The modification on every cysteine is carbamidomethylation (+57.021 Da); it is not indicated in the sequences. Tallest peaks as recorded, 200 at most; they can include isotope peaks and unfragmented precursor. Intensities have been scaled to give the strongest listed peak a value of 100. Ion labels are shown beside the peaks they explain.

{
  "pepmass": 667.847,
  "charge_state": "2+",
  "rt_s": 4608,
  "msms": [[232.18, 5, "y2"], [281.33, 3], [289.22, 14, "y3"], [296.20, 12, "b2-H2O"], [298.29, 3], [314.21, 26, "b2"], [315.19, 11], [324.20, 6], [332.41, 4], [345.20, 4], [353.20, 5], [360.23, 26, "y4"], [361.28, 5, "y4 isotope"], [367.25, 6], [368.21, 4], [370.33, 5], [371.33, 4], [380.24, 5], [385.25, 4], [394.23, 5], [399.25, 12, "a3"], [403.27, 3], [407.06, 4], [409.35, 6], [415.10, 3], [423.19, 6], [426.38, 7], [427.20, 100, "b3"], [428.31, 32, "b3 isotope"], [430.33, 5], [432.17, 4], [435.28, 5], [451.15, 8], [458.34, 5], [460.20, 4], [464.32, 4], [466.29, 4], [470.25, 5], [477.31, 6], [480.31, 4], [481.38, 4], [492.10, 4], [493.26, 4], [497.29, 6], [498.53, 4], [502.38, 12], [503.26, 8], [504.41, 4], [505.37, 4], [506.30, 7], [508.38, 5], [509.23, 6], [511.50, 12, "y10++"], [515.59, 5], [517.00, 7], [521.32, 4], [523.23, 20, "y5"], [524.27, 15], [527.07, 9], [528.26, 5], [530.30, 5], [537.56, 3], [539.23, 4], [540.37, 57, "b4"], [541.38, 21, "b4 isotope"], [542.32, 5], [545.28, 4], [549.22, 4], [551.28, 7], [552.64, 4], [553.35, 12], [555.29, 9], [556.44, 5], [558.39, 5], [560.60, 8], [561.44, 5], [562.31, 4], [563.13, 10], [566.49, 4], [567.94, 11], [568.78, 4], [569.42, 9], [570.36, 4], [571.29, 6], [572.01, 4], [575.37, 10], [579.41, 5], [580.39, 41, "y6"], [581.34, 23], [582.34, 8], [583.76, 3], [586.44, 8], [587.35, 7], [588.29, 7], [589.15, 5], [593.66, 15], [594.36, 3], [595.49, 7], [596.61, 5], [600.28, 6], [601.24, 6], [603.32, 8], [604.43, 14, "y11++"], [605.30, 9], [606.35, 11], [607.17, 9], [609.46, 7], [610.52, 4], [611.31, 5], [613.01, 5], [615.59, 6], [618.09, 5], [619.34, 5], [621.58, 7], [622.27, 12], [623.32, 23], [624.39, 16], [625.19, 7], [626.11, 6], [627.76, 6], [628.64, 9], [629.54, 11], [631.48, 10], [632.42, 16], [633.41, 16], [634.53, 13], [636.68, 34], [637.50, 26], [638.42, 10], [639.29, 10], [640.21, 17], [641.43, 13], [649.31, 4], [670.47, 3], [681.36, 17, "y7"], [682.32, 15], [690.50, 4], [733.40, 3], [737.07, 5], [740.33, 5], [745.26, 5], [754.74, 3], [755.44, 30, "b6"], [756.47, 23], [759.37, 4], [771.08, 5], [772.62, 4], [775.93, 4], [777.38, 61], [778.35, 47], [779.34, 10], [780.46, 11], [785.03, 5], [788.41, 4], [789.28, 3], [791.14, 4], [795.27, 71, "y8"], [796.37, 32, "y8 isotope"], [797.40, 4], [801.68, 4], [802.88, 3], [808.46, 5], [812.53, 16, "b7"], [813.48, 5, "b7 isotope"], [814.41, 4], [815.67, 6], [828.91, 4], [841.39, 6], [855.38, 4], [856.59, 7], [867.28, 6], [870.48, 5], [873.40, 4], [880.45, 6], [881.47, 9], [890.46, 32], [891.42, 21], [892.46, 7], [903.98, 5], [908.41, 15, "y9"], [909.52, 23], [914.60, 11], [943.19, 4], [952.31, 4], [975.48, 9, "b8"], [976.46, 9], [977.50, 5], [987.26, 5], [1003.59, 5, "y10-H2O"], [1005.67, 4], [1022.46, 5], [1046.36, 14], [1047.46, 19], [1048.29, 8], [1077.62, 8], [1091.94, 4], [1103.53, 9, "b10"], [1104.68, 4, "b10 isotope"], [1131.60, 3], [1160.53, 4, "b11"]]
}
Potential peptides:
#1 (+27.99)-VWLLNTGYAGGR (0.90)
PTMs: formylation on the N-terminus
Calculated monoisotopic mass: 1333.6779 Da
Cleavages seen: 11 of 11
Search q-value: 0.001
Neutral mass: 1333.679 Da
Stretches of unproven order: none

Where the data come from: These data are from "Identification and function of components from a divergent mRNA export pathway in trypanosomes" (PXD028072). This sample is of Trypanosoma cruzi Dm28c origin. Recorded for this sample: strain: Dm28c; treatment: pull-down bait TcSub2. The digest was prepared with trypsin. Spectra were acquired on LTQ Orbitrap XL ETD. Fragment masses are of low resolution, good to about 0.5 m/z.